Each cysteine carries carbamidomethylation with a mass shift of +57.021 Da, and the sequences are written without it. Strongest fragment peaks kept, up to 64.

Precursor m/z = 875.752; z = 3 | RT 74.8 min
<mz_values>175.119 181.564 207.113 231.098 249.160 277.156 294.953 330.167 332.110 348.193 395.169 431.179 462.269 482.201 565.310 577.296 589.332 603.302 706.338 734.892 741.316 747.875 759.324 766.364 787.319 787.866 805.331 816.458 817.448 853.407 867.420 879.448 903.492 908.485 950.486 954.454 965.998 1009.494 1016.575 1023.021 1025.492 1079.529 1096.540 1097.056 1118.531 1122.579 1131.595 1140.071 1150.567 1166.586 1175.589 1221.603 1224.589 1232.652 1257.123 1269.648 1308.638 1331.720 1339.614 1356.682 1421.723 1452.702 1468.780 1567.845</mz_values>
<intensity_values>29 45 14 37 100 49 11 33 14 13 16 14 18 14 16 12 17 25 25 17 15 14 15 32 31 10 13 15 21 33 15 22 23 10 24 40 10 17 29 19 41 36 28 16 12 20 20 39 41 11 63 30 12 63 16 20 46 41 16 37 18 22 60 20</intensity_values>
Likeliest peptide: VSEDIEYSHILDQAATFEDSSLR - 99%
PTMs: none
Chemical formula: C113H173N29O43
Calculated mass: 2624.2242 Da
Intensity explained: 17%
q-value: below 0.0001
Protein match: Oxysterol-binding protein homolog 1 (SWH1, P35845)
Protein's organism: Saccharomyces cerevisiae
Measured neutral mass: 2624.234 Da
What each peak is:
mz,ion
175.119,y1
431.179,b4
462.269,y4
577.296,y5
706.338,y6
853.407,y7
954.454,y8
1025.492,y9
1096.540,y10
1224.589,y11
1339.614,y12
1452.702,y13

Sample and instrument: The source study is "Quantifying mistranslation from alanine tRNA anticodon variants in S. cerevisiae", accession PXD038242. The sample comes from Saccharomyces cerevisiae. Sample details: material: cells; medium: medium lacking leucine and uracil. Proteolytic enzyme: trypsin. Fragmentation by HCD; spectra measured on Orbitrap Eclipse.